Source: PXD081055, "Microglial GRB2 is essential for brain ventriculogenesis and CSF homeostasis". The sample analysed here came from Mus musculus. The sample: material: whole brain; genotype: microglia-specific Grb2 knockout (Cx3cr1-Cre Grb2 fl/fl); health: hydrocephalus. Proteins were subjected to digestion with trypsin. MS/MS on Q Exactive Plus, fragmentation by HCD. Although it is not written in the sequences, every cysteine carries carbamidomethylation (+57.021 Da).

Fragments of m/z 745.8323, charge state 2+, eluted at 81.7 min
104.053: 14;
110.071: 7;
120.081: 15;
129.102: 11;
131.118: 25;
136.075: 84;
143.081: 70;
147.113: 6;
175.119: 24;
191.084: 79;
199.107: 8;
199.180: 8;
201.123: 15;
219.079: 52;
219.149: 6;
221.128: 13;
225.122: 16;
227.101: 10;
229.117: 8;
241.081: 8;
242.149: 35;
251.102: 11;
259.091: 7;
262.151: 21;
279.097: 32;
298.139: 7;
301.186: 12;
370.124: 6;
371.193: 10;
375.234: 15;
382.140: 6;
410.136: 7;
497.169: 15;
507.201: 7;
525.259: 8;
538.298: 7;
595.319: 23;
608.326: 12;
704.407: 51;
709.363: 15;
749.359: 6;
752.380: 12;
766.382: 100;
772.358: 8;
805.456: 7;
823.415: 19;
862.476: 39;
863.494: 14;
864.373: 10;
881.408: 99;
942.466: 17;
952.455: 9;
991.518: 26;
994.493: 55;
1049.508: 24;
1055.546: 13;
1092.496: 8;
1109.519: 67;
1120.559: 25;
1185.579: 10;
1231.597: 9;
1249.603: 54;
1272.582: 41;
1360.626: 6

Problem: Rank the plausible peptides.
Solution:
* SMYDLDGNGYISR - very high, 99%

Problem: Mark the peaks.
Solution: 175.12 [y1 +R], 262.15 [y2 +S], 375.23 [y3 +I], 538.30 [y4 +Y], 595.32 [y5 +G], 709.36 [y6 +N], 766.38 [y7 +G], 881.41 [y8 +D], 994.49 [y9 +L], 1109.52 [y10 +D], 1272.58 [y11 +Y], 219.08 [b2 +SM], 382.14 [b3 +Y], 497.17 [b4 +D], 749.36 [y7-NH3], 1092.50 [y10-NH3], 191.08 [a2], 201.12 [internal IS], 229.12 [internal DL], 251.10 [internal YD-CO], 279.10 [internal YD], 410.14 [internal MYD], 104.05 [imm. M], 136.08 [imm. Y]

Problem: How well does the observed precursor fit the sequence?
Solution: The theoretical m/z is 745.8326, which gives an error of -0.5 ppm.

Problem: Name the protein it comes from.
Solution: Neuron-specific calcium-binding protein hippocalcin (Hpca, P84075), residues 106 to 118; it is shared, with other genes numbering 1.